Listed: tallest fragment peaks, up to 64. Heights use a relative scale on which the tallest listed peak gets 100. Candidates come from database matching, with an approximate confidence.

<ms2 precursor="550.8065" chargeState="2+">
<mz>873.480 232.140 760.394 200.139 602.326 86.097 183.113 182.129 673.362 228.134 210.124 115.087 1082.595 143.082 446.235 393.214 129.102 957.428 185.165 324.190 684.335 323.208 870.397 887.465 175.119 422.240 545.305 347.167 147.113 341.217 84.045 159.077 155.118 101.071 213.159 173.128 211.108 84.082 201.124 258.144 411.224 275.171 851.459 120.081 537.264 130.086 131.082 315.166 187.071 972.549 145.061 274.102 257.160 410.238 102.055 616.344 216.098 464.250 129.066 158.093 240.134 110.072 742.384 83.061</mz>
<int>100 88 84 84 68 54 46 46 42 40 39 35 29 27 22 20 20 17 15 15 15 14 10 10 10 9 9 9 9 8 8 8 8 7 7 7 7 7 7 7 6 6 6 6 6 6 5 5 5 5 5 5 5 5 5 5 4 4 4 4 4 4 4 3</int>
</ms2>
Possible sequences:
1. QVLSAGVVDGR: 99%
Mods: none; Share of listed intensity explained: 72%; Bond coverage: 10 of 10; Protein match: 5-methyltetrahydropteroyltriglutamate--homocysteine S-methyltransferase (BJF96_g7492, A0A2J8FR33); Precursor neutral mass: 1099.598 Da; Residues the ladder does not order: none
Explained peaks: y1 175.119; y2 232.140; y3 347.167; y4 446.235; y5 545.305; y6 602.326; y7 673.362; y8 760.394; y9 873.480; y10 972.549; b2 228.134; b3 341.217; y1-NH3 158.093; y8-H2O 742.384; b2-H2O 210.124; b2-NH3 211.108; b3-H2O 323.208; b3-NH3 324.190; b4-H2O 410.238; b4-NH3 411.224; b9-H2O 851.459; a1 101.071; a2 200.139; internal AG 129.066; internal SA-CO 131.082; internal SA 159.077; internal LS-CO 173.128; internal LS-H2O 183.113; internal VL-CO 185.165; internal LS 201.124; internal VL 213.159; internal SAG 216.098; internal SAGV 315.166; imm Q-NH3 84.045; imm L/I 86.097

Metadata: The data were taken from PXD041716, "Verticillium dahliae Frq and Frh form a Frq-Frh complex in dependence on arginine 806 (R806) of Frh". Organism(s): Verticillium dahliae JR2. Conditions of this sample: strain: JR2; material: mycelium; medium: simulated xylem medium; time: 2 days; extract: GFP pull-down eluate. The sample was digested using trypsin. The instrument used was Q Exactive HF. The software merged each recognised isotope cluster into one peak at charge 1.